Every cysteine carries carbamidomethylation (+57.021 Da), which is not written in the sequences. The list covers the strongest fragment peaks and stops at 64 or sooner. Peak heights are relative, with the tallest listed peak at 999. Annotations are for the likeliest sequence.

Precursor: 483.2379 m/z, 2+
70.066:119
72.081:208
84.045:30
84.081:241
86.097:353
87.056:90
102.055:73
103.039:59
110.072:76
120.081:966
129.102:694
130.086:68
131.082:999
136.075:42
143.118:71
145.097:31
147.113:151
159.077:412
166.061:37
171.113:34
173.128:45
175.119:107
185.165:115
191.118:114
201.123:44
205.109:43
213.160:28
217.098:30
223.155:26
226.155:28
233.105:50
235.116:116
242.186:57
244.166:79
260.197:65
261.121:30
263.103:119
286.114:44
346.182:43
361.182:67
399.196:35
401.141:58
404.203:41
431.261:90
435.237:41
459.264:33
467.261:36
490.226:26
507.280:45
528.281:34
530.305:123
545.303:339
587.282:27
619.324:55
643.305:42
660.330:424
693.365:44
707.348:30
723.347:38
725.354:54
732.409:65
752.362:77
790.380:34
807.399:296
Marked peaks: 147.113 (y1 +K), 260.197 (y2 +L), 431.261 (y4 +GN), 545.303 (y5 +N), 660.330 (y6 +D), 807.399 (y7 +F), 404.203 (y7++), 159.077 (b2 +SA), 129.102 (y1-H2O), 130.086 (y1-NH3), 242.186 (y2-H2O), 528.281 (y5-NH3), 643.305 (y6-NH3), 131.082 (a2), 263.103 (int. FD), 286.114 (int. NGN), 399.196 (int. NGNL), 401.141 (int. DNGN), 84.081 (imm K-NH3), 86.097 (imm L/I), 87.056 (imm N), 120.081 (imm F)
Leading candidate: SAFDNGNLK [0.99]
Intensity explained: 69% | Backbone bonds with an ion: 6 of 8 | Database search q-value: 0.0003 | Neutral mass: 964.461 Da | Order taken from the database: S1-A2, G6-N7

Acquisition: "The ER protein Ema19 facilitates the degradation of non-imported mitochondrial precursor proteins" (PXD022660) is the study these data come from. The study's record names Chlamydomonas reinhardtii and Saccharomyces cerevisiae. The study asks how the ER membrane protein Ema19 affects the fate of mitochondrial precursor proteins that fail to be imported in yeast. The sample: material: cell lysate; medium: full medium with 2% glucose; extract: GFP-Trap co-immunoprecipitation, on-bead tryptic digest. Proteins were cut into peptides with trypsin. Source instrument: Q Exactive HF. Processing: isotope clusters collapsed and converted to charge 1; other peaks left as measured.